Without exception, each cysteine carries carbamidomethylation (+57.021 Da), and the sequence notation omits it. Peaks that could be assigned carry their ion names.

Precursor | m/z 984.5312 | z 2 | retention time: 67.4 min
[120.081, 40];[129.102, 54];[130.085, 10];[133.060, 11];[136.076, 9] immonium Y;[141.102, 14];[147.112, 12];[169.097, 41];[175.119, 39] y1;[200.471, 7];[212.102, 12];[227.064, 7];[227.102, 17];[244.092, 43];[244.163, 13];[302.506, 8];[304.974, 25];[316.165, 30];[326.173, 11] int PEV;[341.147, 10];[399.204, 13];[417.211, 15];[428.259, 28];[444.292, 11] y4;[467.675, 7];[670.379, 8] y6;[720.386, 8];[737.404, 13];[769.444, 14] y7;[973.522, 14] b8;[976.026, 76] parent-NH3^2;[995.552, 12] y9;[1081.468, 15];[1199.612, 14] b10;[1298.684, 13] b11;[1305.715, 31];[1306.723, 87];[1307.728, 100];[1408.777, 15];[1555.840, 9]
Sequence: RGQNIQLYPEVPEVLGR [90%]
PTMs: none
Molecular formula: C87H142N26O26
Matched intensity: 24%
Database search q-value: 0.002
Stretches of unproven order: R1-Y8, P9-E10, P12-E13, V14-G16

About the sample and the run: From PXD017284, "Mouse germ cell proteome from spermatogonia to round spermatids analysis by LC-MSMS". The sample was sourced from Mus musculus. Experimental condition: material: male germ cells; fraction: fraction 4. Cleavage enzyme: trypsin. Fragmentation: HCD; instrument: Q Exactive HF.